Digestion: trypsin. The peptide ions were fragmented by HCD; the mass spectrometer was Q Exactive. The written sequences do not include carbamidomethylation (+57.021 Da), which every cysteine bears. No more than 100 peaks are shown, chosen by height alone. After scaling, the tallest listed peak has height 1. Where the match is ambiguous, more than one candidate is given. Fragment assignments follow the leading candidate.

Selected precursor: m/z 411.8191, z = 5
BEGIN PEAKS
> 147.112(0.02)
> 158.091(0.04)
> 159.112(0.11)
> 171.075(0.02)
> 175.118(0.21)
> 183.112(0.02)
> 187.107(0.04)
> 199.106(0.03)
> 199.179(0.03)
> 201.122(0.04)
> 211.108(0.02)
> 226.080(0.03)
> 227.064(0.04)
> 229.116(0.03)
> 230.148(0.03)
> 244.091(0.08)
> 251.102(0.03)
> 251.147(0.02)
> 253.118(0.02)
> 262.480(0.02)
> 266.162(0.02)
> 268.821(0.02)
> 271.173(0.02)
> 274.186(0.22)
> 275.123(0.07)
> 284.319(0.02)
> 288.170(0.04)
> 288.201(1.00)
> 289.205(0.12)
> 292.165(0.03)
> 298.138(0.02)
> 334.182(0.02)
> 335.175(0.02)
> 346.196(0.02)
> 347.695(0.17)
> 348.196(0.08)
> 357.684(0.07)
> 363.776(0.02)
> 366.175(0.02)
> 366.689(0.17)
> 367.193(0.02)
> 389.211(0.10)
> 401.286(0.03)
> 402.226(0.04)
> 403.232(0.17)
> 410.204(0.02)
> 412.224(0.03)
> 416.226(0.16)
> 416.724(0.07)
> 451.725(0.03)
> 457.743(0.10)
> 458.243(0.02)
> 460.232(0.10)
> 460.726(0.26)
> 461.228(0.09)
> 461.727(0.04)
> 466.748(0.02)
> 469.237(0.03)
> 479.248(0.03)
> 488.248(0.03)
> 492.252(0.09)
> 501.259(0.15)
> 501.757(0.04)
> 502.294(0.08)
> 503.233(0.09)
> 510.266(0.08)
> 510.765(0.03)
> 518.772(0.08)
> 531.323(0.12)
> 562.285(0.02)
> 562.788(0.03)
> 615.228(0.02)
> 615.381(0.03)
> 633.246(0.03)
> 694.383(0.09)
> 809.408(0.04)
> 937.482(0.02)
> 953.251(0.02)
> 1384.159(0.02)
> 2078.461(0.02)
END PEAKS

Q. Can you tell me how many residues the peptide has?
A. 17 residues.

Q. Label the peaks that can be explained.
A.
288.201 y2
460.726 y7-17^2+
175.118 y1
403.232 y3
366.689 b6^2+
347.695 y5^2+
416.226 b7^2+
501.259 b9-18^2+
531.323 y4
289.205 y2 iso1
159.112 int. SV-28
460.232 y7-18^2+
457.743 b8-18^2+
461.228 y7-17^2+ iso1
694.383 y5
503.233 int. HHLD
518.772 y8^2+
244.091 int. QD
348.196 y5^2+ iso1
510.266 b9^2+
416.724 b7^2+ iso1
357.684 b6-18^2+
275.123 int. HH
201.122 int. VT
187.107 int. SV
809.408 y6
158.091 y1-17
461.727 y7-17^2+ iso2
501.757 b9-18^2+ iso1
469.237 y7^2+
562.788 y9^2+ iso1
292.165 int. YK
230.148 b2
510.765 b9^2+ iso1
229.116 int. LD
183.112 int. VT-18
562.285 y9^2+
366.175 int. HLD
937.482 y7
266.162 y4^2+
251.147 int. HL
466.748 b8^2+
458.243 b8-18^2+ iso1
271.173 y2-17
367.193 b6^2+ iso1

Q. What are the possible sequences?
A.
1. TKHHLDVTSVQDYKDLR - 99%